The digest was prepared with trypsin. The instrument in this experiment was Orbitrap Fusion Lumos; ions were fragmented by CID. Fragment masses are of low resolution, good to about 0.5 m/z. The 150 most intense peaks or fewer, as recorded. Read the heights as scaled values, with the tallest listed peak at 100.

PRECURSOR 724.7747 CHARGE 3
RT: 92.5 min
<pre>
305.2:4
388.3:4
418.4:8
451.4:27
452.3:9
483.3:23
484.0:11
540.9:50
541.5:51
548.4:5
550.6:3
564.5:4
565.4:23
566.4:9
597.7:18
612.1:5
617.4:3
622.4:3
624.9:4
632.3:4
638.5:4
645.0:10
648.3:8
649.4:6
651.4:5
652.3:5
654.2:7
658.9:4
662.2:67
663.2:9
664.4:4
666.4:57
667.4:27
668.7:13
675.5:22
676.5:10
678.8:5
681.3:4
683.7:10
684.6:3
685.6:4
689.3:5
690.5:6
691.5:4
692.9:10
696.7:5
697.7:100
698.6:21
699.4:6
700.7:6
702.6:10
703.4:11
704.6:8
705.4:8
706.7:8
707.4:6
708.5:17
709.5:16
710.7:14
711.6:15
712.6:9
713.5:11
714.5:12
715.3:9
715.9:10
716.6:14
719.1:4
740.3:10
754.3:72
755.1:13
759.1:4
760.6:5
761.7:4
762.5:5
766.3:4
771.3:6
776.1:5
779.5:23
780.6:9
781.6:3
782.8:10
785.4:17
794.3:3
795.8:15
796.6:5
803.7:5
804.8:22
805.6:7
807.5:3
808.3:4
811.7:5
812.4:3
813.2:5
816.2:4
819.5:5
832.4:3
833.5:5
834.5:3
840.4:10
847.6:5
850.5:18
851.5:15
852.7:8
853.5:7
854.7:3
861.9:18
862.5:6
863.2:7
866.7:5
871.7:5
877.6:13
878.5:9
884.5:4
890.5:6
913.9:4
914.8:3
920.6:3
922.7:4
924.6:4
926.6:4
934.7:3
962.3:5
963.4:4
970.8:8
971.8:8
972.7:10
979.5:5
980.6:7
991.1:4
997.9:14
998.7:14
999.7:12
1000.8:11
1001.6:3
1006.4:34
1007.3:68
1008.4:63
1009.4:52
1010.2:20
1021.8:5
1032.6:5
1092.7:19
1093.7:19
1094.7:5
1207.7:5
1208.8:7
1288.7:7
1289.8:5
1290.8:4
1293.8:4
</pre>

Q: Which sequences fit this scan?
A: (+304.21)-LK(+304.21)DDLEAITNK(+304.21)
Conf.: secure, 99%
Alternative assignments: none in contention

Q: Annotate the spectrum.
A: 418.4 b(1)+, 451.4 y(1)+, 452.3 y(1)+ iso1, 483.3 b(3)++, 540.9 b(4)++, 565.4 y(2)+, 566.4 y(2)+ iso1, 597.7 b(5)++, 662.2 b(6)++ or y(9)++, 666.4 y(3)+, 667.4 y(3)+ iso1, 697.7 b(7)++, 754.3 b(8)++, 762.5 y(4)-NH3+, 779.5 y(4)+, 780.6 y(4)+ iso1, 804.8 b(9)++, 850.5 y(5)+ or b(2)+, 979.5 y(6)+, 1092.7 y(7)+, 1207.7 y(8)+

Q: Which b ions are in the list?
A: b1, b3, b4, b5, b7, b8 and b9.